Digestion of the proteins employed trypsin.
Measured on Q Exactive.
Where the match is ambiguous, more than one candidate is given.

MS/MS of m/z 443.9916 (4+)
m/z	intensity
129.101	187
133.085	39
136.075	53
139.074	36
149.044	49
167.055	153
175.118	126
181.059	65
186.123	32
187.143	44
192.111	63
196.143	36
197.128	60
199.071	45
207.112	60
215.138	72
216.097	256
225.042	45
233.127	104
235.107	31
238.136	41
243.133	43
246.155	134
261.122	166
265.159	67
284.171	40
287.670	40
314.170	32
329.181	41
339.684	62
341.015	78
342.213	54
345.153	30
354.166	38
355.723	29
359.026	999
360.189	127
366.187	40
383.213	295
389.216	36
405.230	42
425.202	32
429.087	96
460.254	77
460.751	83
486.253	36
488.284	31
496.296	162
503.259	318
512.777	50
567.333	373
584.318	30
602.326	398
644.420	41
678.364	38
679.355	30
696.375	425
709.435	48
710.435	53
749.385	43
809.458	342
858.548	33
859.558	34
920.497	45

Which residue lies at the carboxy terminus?
R, that is, arginine.

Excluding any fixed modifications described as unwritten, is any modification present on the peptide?
No, none.

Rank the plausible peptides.
GGKPYVFSQLEAIHAR 99%

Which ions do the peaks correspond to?
y1 +R 175.118; y2 +A 246.155; y3 +H 383.213; y3 2+ 192.111; y4 +I 496.296; y5 +A 567.333; y5 2+ 284.171; y6 +E 696.375; y7 +L 809.458; y7 2+ 405.230; y9 2+ +SQ 512.777; b5 503.259; b6 +V 602.326; y3-NH3 366.187; y6-H2O 678.364; y6-NH3 679.355; y6-H2O 2+ 339.684; y8-NH3 920.497; y8-H2O 2+ 460.254; y8-NH3 2+ 460.751; b6-H2O 584.318; internal-GK 186.123; internal-FS-CO 207.112; internal-LE-CO 215.138; internal-SQ 216.097; internal-PY-CO 233.127; internal-FS 235.107; internal-LE 243.133; internal-PY 261.122; internal-LEA 314.170; internal-SQL 329.181; internal-PYV 360.189; internal-KPY 389.216; internal-KPYV 488.284; imm. Y 136.075

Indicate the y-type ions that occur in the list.
y1, y2, y3, y4, y5, y6, y7 and y9.

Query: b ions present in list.
b5 and b6.

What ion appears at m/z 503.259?
m/z 503.259 is labelled b5, which refers to the first 5 residues (GGKPY), charge 1+.